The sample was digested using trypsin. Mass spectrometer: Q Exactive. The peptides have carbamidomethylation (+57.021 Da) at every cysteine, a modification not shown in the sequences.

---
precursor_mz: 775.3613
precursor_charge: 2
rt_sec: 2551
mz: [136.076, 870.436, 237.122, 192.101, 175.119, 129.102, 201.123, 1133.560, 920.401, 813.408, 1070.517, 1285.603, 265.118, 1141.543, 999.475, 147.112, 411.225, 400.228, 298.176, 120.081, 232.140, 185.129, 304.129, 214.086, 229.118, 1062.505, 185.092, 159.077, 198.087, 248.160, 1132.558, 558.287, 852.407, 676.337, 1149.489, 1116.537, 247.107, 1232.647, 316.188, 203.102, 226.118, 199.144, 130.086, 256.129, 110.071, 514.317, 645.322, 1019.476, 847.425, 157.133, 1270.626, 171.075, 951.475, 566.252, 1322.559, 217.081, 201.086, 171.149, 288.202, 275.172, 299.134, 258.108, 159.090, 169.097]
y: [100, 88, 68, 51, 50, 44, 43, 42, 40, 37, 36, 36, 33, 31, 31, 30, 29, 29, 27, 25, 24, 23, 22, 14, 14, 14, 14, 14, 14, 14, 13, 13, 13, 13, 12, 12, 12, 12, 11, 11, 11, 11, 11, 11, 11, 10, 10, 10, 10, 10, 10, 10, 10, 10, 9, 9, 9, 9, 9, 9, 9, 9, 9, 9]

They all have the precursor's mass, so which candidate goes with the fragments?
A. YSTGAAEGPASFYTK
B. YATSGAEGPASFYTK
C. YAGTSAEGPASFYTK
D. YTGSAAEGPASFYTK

The answer is YTGSAAEGPASFYTK, option D.

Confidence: secure
Annotated peaks:
120.081: imm. F
129.102: y1-H2O
130.086: y1-NH3
136.076: imm. Y
147.112: y1
159.077: int(TG)
169.097: int(PA)
201.086: int(AE)
226.118: int(GPA)
237.122: a2
247.107: b2-H2O
248.160: y2
256.129: int(PAS)
258.108: int(AEG)
265.118: b2
304.129: b3-H2O
411.225: y3
558.287: y4
645.322: y5
813.408: y7
870.436: y8
999.475: y9
1070.517: y10
1141.543: y11
1285.603: y13